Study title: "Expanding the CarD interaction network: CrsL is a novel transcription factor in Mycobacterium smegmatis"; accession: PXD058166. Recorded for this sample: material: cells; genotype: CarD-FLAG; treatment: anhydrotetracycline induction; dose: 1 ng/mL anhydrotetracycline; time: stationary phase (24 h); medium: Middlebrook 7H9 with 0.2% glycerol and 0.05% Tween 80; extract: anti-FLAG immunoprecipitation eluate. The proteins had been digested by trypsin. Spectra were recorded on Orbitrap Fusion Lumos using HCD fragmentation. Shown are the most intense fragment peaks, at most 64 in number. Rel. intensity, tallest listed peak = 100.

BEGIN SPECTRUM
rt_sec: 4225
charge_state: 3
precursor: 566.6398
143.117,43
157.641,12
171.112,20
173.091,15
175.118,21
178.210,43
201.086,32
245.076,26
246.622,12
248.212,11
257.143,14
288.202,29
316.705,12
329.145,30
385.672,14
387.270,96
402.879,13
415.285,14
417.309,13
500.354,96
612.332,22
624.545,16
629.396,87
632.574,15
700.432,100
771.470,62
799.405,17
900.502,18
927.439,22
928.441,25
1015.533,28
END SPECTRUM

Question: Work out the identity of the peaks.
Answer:
175.12 y1 +R
288.20 y2 +L
387.27 y3 +V
500.35 y4 +L
629.40 y5 +E
700.43 y6 +A
771.47 y7 +A
1015.53 y9 +DE
171.11 b2 +AV
612.33 b6
927.44 b9 +ADE
143.12 a2
173.09 int(AE-CO)
201.09 int(AE)
245.08 int(DE)
329.15 int(AEQ)
928.44 b9 M+1

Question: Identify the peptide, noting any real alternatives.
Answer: AVAEQLADEAAELVLR
Confidence in the match: almost certain

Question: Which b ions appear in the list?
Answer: b2, b6 and b9.

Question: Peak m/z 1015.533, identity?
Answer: m/z 1015.533 corresponds to y9, i.e. the last 9 residues (DEAAELVLR), charge 1+.

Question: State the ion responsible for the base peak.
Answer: The peak at m/z 700.432 belongs to y6, i.e. the last 6 residues (AELVLR), charge 1+.